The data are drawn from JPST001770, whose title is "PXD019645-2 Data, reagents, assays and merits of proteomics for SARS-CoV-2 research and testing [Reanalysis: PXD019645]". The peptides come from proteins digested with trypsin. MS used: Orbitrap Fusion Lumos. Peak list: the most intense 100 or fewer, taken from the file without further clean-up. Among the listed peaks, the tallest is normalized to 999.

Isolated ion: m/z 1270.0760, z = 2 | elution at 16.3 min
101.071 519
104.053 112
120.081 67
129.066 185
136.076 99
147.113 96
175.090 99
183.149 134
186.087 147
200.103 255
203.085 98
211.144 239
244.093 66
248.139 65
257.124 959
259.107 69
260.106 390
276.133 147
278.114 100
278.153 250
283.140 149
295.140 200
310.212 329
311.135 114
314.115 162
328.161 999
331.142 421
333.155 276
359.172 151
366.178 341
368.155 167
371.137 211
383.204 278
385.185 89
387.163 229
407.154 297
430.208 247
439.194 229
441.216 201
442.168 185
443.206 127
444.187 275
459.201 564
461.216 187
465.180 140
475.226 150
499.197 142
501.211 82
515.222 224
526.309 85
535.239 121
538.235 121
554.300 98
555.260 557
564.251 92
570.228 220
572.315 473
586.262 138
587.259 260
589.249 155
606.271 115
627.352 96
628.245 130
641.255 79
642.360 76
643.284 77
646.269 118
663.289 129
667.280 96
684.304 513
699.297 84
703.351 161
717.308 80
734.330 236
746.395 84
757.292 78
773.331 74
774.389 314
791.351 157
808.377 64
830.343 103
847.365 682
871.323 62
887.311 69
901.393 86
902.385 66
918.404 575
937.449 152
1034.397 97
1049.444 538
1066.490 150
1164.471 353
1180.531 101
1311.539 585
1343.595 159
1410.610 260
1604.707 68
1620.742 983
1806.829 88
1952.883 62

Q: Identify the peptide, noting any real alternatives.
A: GAQAMQFGQPLVFDMAYENYMK, confident, 99%

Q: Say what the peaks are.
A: a2 at 101.07, immonium M at 104.05, immonium F at 120.08, b2 at 129.07, immonium Y at 136.08, y1 at 147.11, int AM-CO at 175.09, int PL-CO at 183.15, int GQ at 186.09, int AQ at 200.10, int AM at 203.09, int PL at 211.14, int EN at 244.09, int QF-CO at 248.14, b3 at 257.12, int MQ at 260.11, int QF at 276.13, int NY at 278.11, y2 at 278.15, int GQP at 283.14, int PLV at 310.21, b4-NH3 at 311.14, b4 at 328.16, int QAM at 331.14, int QFG at 333.16, int YEN at 407.15, int FGQP at 430.21, y3 at 441.22, b5 at 459.20, int QFGQ at 461.22, int FDMA at 465.18, y4-NH3 at 538.24, y4 at 555.26, b6 at 587.26, y5-NH3 at 667.28, y5 at 684.30, int PLVFDM at 703.35, b7-NH3 at 717.31, b7 at 734.33, b8 at 791.35, y6-NH3 at 830.34, y6 at 847.37, b9-H2O at 901.39, b9-NH3 at 902.39, y7 at 918.40, y8 at 1049.44, y9 at 1164.47, y10 at 1311.54, y11 at 1410.61, y13 at 1620.74, y16 at 1952.88

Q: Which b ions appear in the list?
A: b2, b3, b4, b5, b6, b7 and b8.

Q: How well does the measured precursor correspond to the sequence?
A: m/z (calc) = 1270.0764; error = -0.3 ppm.

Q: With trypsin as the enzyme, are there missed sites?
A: Missed sites: 0.

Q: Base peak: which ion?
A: m/z 328.161, ion b4, the first 4 residues (GAQA), charge 1+.